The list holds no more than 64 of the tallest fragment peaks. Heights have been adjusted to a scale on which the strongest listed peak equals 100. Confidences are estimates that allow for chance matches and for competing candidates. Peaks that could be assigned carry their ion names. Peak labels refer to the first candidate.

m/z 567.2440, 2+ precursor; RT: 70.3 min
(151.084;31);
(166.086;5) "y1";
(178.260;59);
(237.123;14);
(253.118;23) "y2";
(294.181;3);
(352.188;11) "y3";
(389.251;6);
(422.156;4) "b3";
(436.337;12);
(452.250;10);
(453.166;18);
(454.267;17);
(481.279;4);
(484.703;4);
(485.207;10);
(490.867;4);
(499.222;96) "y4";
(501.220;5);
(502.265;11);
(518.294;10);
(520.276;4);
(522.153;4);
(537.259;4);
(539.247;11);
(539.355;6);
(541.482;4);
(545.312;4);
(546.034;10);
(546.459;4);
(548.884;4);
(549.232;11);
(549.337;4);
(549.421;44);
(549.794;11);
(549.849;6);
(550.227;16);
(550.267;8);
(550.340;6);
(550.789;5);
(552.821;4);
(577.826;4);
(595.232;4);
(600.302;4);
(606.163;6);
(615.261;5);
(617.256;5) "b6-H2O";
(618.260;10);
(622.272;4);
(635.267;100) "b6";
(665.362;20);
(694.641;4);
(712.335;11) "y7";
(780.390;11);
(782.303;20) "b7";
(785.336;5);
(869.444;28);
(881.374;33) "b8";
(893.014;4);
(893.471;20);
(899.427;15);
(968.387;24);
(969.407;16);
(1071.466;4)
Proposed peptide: EEYGGVM(+15.99)VSF, probability 99%
Mods: oxidation on M7
Chemical formula: C50H72N10O18S
Calculated mass: 1132.4747 Da
Error: -1.1 ppm
Cleavages seen: 5 of 9
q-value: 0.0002
Protein match: Vigilin (HDLBP, Q00341)
Protein's organism: Homo sapiens
Observed mass: 1132.473 Da
Stretches of unproven order: E1-Y3, G4-V6

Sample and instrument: In terms of species, the sample is from Homo sapiens. Immunopeptidomics atlas of medulloblastoma: HLA class I and class II peptides were immunoprecipitated from tumors of patients and sequenced by LC-MS/MS to find tumor-associated antigens, compared against a benign immunopeptidome database and integrated with transcriptomic and epigenetic data. Each tumor gives HLA class I and, for some, class II eluates, often with repeated injections. Measurement was carried out with no protease digestion. Fragmentation by CID; spectra measured on Orbitrap Fusion Lumos.